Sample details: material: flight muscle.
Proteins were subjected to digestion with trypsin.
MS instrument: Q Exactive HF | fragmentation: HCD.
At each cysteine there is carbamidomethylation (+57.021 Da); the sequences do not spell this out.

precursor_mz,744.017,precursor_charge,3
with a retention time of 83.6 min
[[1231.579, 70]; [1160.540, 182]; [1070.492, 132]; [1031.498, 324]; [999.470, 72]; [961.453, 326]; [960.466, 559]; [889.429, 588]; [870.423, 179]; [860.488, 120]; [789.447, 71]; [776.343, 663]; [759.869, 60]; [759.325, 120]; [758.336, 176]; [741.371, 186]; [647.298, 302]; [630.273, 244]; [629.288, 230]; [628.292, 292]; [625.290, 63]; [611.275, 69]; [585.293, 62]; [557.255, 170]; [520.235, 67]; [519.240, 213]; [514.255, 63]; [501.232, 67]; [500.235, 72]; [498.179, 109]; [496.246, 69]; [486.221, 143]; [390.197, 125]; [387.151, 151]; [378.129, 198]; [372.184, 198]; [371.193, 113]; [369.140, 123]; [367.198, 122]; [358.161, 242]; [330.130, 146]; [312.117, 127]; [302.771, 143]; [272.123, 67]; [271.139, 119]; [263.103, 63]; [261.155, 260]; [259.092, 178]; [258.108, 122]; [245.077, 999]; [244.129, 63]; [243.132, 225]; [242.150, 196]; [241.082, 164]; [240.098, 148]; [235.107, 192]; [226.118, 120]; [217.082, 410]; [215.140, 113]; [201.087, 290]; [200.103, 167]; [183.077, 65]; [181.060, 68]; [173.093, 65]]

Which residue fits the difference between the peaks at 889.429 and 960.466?
Subtraction gives 71.037, which matches the residue mass of alanine (A) (71.037).

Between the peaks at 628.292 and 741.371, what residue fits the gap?
Gap of 113.079 observed, consistent with residue mass 113.084 for leucine or isoleucine (L/I).

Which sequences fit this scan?
DELQAALEEAEAALEQEENK
Est. probability: 0.99

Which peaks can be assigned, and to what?
* 173.09 = internal EA-CO
* 183.08 = internal EA-H2O
* 200.10 = internal QA
* 201.09 = internal EA
* 215.14 = internal EL-CO
* 217.08 = a2
* 240.10 = internal EQ-H2O
* 241.08 = internal EE-H2O
* 242.15 = internal LQ
* 243.13 = internal EL
* 244.13 = y2-NH3
* 245.08 = b2
* 258.11 = internal EQ
* 259.09 = internal EE
* 261.16 = y2
* 271.14 = internal QAA
* 272.12 = internal AEA
* 312.12 = internal EEA-H2O
* 330.13 = internal EEA
* 358.16 = b3
* 369.14 = internal EQE-H2O
* 371.19 = internal ELQ
* 372.18 = y3-H2O
* 387.15 = internal EQE
* 390.20 = y3
* 486.22 = b4
* 500.24 = internal LEQE
* 501.23 = y4-H2O
* 519.24 = y4
* 557.26 = b5
* 628.29 = b6
* 629.29 = y5-H2O
* 630.27 = y5-NH3
* 647.30 = y5
* 741.37 = b7
* 758.34 = y6-H2O
* 776.34 = y6
* 870.42 = b8
* 889.43 = y7
* 960.47 = y8
* 999.47 = b9
* 1031.50 = y9
* 1070.49 = b10
* 1160.54 = y10
* 1231.58 = y11

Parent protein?
Myosin heavy chain, muscle (Mhc, P05661), residues 1537 to 1556; the same sequence is also encoded elsewhere (other genes: 1).

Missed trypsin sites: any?
No missed sites.

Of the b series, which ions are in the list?
b2, b3, b4, b5, b6, b7, b8, b9 and b10.

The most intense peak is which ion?
m/z 245.077 is due to b2, that is, the first 2 residues (DE), charge 1+.